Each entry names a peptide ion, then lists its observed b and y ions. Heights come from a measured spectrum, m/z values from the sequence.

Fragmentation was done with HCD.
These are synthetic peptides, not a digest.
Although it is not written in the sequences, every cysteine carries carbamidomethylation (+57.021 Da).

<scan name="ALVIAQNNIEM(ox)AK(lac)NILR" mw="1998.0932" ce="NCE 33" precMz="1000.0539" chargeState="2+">
<mz_values>175.119 185.128 284.197 288.203 397.281 401.287 468.318 515.330 715.446 786.483 933.519 1062.561 1175.645 1289.688 1403.731 1531.790 1602.827</mz_values>
<intensity_values>51 79 100 20 15 14 7 21 17 24 17 46 16 19 26 19 29</intensity_values>
<label>"y1" "b2" "b3" "y2" "b4" "y3" "b5" "y4" "y5" "y6" "y7" "y8" "y9" "y10" "y11" "y12" "y13"</label>
</scan>

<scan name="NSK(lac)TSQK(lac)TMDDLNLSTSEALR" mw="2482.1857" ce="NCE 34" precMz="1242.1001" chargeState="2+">
<mz_values>175.119 288.203 359.240 402.198 503.246 575.315 676.362 763.394 876.479 990.521 1103.605 1333.659 1464.700 1565.748</mz_values>
<intensity_values>96 28 19 100 31 33 25 94 46 57 50 41 44 48</intensity_values>
<label>"y1" "y2" "y3" "b3" "b4" "y5" "y6" "y7" "y8" "y9" "y10" "y12" "y13" "y14"</label>
</scan>

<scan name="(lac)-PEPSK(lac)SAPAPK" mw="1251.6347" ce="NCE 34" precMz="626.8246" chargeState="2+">
<mz_values>147.113 170.081 242.150 244.166 299.124 315.203 385.724 396.177 412.255 429.240 477.766 483.293 570.325 770.357 770.441 857.473 954.525 1009.484 1083.568</mz_values>
<intensity_values>8 77 1 64 9 5 2 2 43 3 100 14 34 1 18 37 87 2 14</intensity_values>
<label>"y1" "b1" "y5++" "y2" "b2" "y3" "y7++" "b3" "y4" "y8++" "y9++" "y5" "y6" "b6" "y7" "y8" "y9" "b9" "y10"</label>
</scan>